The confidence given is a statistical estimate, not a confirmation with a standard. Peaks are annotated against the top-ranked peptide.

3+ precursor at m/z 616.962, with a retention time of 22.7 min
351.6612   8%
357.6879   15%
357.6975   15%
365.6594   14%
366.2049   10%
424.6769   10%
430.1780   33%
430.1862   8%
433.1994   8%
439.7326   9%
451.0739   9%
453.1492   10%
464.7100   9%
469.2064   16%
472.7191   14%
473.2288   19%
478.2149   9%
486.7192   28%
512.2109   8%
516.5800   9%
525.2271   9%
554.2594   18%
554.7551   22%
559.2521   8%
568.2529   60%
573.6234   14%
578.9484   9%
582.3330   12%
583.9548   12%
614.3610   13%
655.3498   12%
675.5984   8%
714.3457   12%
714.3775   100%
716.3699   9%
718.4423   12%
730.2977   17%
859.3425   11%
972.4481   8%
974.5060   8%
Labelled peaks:
mz,ion
433.1994,y4
714.3775,y7
357.6879,y7++
730.2977,b6
365.6594,b6++
859.3425,b7
430.1780,b7++
972.4481,b8
486.7192,b8++
568.2529,b9++
559.2521,b9-H2O++
Sequences that fit:
  GPDHWHELYPIAKGDN, probable, 90%
Modified residues: none | Calculated monoisotopic mass: 1847.8591 Da | Explained intensity: 48% | Bonds covered: 5 of 15 | From protein: Carbonic anhydrase 3 (Ca3, P16015) | Residues: 12-27 | Order not fixed by the main ion series: G1-H6, P10-A12, K13-N16

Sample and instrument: The specimen is from Mus musculus. Sample conditions: material: liver; extract: endogenous peptide extract. Enzyme field: none; sample not digested. Measurements were performed with timsTOF HT as the instrument.